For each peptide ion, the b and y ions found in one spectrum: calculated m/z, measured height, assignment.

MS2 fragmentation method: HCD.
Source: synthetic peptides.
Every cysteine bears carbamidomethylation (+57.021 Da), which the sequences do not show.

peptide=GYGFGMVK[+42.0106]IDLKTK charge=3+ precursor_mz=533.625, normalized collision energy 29
Masse 147.113 Int. 30 [y1]
Masse 221.092 Int. 180 [b2]
Masse 248.160 Int. 60 [y2]
Masse 278.114 Int. 90 [b3]
Masse 376.255 Int. 40 [y3]
Masse 444.282 Int. 40 [y7^2]
Masse 489.340 Int. 70 [y4]
Masse 493.816 Int. 110 [y8^2]
Masse 559.336 Int. 80 [y9^2]
Masse 587.847 Int. 410 [y10^2]
Masse 604.366 Int. 130 [y5]
Masse 661.381 Int. 150 [y11^2]
Masse 689.892 Int. 1000 [y12^2]
Masse 717.451 Int. 200 [y6]
Masse 887.556 Int. 240 [y7]
Masse 986.624 Int. 150 [y8]
Masse 1117.665 Int. 20 [y9]
Masse 1174.686 Int. 70 [y10]

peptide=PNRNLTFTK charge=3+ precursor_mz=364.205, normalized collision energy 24
Masse 147.113 Int. 222 [y1]
Masse 184.606 Int. 14 [b3^2]
Masse 212.103 Int. 14 [b2]
Masse 241.627 Int. 111 [b4^2]
Masse 248.160 Int. 222 [y2]
Masse 248.642 Int. 14 [y4^2]
Masse 298.169 Int. 125 [b5^2]
Masse 348.693 Int. 139 [b6^2]
Masse 395.229 Int. 208 [y3]
Masse 422.227 Int. 56 [b7^2]
Masse 440.256 Int. 111 [y7^2]
Masse 472.751 Int. 56 [b8^2]
Masse 482.247 Int. 181 [b4]
Masse 496.277 Int. 236 [y4]
Masse 497.277 Int. 1000 [y8^2]
Masse 595.331 Int. 83 [b5]
Masse 696.379 Int. 125 [b6]
Masse 843.447 Int. 83 [b7]

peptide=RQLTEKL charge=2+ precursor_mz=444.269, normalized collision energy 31
Masse 132.102 Int. 80 [y1]
Masse 250.153 Int. 20 [b4^2]
Masse 260.197 Int. 160 [y2]
Masse 285.167 Int. 80 [b2]
Masse 378.722 Int. 30 [b6^2]
Masse 389.239 Int. 20 [y3]
Masse 398.251 Int. 140 [b3]
Masse 490.287 Int. 10 [y4]
Masse 499.299 Int. 280 [b4]
Masse 628.341 Int. 1000 [b5]
Masse 756.436 Int. 190 [b6]

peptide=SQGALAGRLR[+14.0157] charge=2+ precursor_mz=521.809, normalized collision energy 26
Masse 189.135 Int. 1000 [y1]
Masse 216.098 Int. 720 [b2]
Masse 273.119 Int. 460 [b3]
Masse 302.219 Int. 330 [y2]
Masse 344.156 Int. 460 [b4]
Masse 414.264 Int. 440 [y8^2]
Masse 457.241 Int. 110 [b5]
Masse 515.341 Int. 380 [y4]
Masse 586.378 Int. 380 [y5]
Masse 699.462 Int. 130 [y6]
Masse 741.400 Int. 320 [b8]
Masse 827.521 Int. 500 [y8]
Masse 854.484 Int. 700 [b9]

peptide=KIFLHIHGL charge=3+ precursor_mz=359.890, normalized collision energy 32
Masse 132.102 Int. 310 [y1]
Masse 189.123 Int. 210 [y2]
Masse 242.186 Int. 20 [b2]
Masse 288.666 Int. 260 [y5^2]
Masse 320.202 Int. 10 [b5^2]
Masse 326.182 Int. 1000 [y3]
Masse 345.208 Int. 120 [y6^2]
Masse 389.255 Int. 40 [b3]
Masse 418.742 Int. 130 [y7^2]
Masse 439.266 Int. 230 [y4]
Masse 475.285 Int. 30 [y8^2]
Masse 502.339 Int. 20 [b4]
Masse 576.325 Int. 290 [y5]
Masse 639.398 Int. 50 [b5]
Masse 689.409 Int. 150 [y6]
Masse 752.482 Int. 10 [b6]
Masse 836.478 Int. 90 [y7]

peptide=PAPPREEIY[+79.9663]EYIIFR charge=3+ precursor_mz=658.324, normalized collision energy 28
Masse 169.097 Int. 220 [b2]
Masse 175.119 Int. 30 [y1]
Masse 322.187 Int. 30 [y2]
Masse 435.271 Int. 60 [y3]
Masse 548.355 Int. 60 [y4]
Masse 567.255 Int. 10 [b9^2]
Masse 711.419 Int. 60 [y5]
Masse 805.884 Int. 40 [y11^2]
Masse 840.461 Int. 30 [y6]
Masse 854.411 Int. 250 [y12^2]
Masse 902.937 Int. 1000 [y13^2]
Masse 938.456 Int. 210 [y14^2]
Masse 1083.491 Int. 30 [y7]
Masse 1196.575 Int. 30 [y8]

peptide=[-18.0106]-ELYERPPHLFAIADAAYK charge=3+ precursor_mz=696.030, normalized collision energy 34
Masse 147.113 Int. 230 [y1]
Masse 225.123 Int. 30 [b2]
Masse 310.176 Int. 320 [y2]
Masse 337.169 Int. 140 [b5^2]
Masse 381.213 Int. 120 [y3]
Masse 385.695 Int. 120 [b6^2]
Masse 388.187 Int. 80 [b3]
Masse 452.250 Int. 250 [y4]
Masse 502.751 Int. 1000 [b8^2]
Masse 517.229 Int. 20 [b4]
Masse 559.293 Int. 350 [b9^2]
Masse 567.277 Int. 80 [y5]
Masse 610.327 Int. 10 [y11^2]
Masse 632.827 Int. 250 [b10^2]
Masse 638.314 Int. 180 [y6]
Masse 668.346 Int. 440 [b11^2]
Masse 673.330 Int. 460 [b5]
Masse 707.380 Int. 30 [y13^2]
Masse 724.888 Int. 100 [b12^2]
Masse 751.398 Int. 140 [y7]
Masse 760.406 Int. 50 [b13^2]
Masse 770.383 Int. 60 [b6]
Masse 785.430 Int. 20 [y14^2]
Masse 817.920 Int. 280 [b14^2]
Masse 822.436 Int. 200 [y8]
Masse 849.952 Int. 20 [y15^2]
Masse 853.438 Int. 70 [b15^2]
Masse 867.436 Int. 20 [b7]
Masse 888.957 Int. 20 [b16^2]
Masse 931.483 Int. 10 [y16^2]
Masse 969.504 Int. 230 [y9]
Masse 970.489 Int. 100 [b17^2]
Masse 1004.495 Int. 260 [b8]
Masse 1082.588 Int. 60 [y10]
Masse 1117.579 Int. 50 [b9]
Masse 1264.647 Int. 10 [b10]
Masse 1335.684 Int. 10 [b11]

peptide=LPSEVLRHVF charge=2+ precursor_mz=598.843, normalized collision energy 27
Masse 166.086 Int. 380 [y1]
Masse 211.144 Int. 70 [b2]
Masse 265.155 Int. 70 [y2]
Masse 298.176 Int. 30 [b3]
Masse 402.214 Int. 30 [y3]
Masse 427.219 Int. 40 [b4]
Masse 466.769 Int. 210 [b8^2]
Masse 493.775 Int. 90 [y8^2]
Masse 516.303 Int. 310 [b9^2]
Masse 526.287 Int. 40 [b5]
Masse 542.301 Int. 1000 [y9^2]
Masse 558.315 Int. 90 [y4]
Masse 671.399 Int. 120 [y5]
Masse 770.467 Int. 90 [y6]
Masse 795.472 Int. 40 [b7]
Masse 932.531 Int. 140 [b8]
Masse 986.542 Int. 290 [y8]
Masse 1083.595 Int. 80 [y9]

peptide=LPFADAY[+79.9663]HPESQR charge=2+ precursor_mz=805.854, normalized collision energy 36
Masse 175.119 Int. 240 [y1]
Masse 211.144 Int. 240 [b2]
Masse 303.178 Int. 40 [y2]
Masse 358.213 Int. 70 [b3]
Masse 377.186 Int. 60 [y6^2]
Masse 390.210 Int. 280 [y3]
Masse 429.250 Int. 70 [b4]
Masse 498.700 Int. 40 [y7^2]
Masse 519.252 Int. 40 [y4]
Masse 534.219 Int. 80 [y8^2]
Masse 544.277 Int. 50 [b5]
Masse 591.732 Int. 90 [y9^2]
Masse 616.305 Int. 1000 [y5]
Masse 627.251 Int. 160 [y10^2]
Masse 700.785 Int. 100 [y11^2]
Masse 749.312 Int. 220 [y12^2]
Masse 753.364 Int. 390 [y6]
Masse 995.402 Int. 20 [b8]
Masse 996.393 Int. 190 [y7]
Masse 1067.431 Int. 280 [y8]
Masse 1182.458 Int. 250 [y9]
Masse 1253.495 Int. 240 [y10]
Masse 1400.563 Int. 140 [y11]

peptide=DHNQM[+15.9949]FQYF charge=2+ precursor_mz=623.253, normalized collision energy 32
Masse 166.086 Int. 580 [y1]
Masse 253.093 Int. 200 [b2]
Masse 321.619 Int. 360 [b5^2]
Masse 329.150 Int. 590 [y2]
Masse 367.136 Int. 150 [b3]
Masse 395.153 Int. 140 [b6^2]
Masse 459.182 Int. 40 [b7^2]
Masse 495.195 Int. 500 [b4]
Masse 540.714 Int. 40 [b8^2]
Masse 642.230 Int. 1000 [b5]
Masse 789.298 Int. 480 [b6]
Masse 917.357 Int. 640 [b7]
Masse 1080.420 Int. 80 [b8]

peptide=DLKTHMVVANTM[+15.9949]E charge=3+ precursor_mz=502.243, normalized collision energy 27
Masse 148.060 Int. 1000 [y1]
Masse 229.118 Int. 122 [b2]
Masse 295.096 Int. 235 [y2]
Masse 298.164 Int. 102 [b5^2]
Masse 363.684 Int. 214 [b6^2]
Masse 396.144 Int. 61 [y3]
Masse 413.218 Int. 214 [b7^2]
Masse 462.752 Int. 133 [b8^2]
Masse 498.271 Int. 255 [b9^2]
Masse 555.292 Int. 357 [b10^2]
Masse 595.320 Int. 265 [b5]
Masse 605.816 Int. 531 [b11^2]
Masse 726.360 Int. 82 [b6]
Masse 825.429 Int. 112 [b7]
Masse 924.497 Int. 92 [b8]
Masse 995.534 Int. 51 [b9]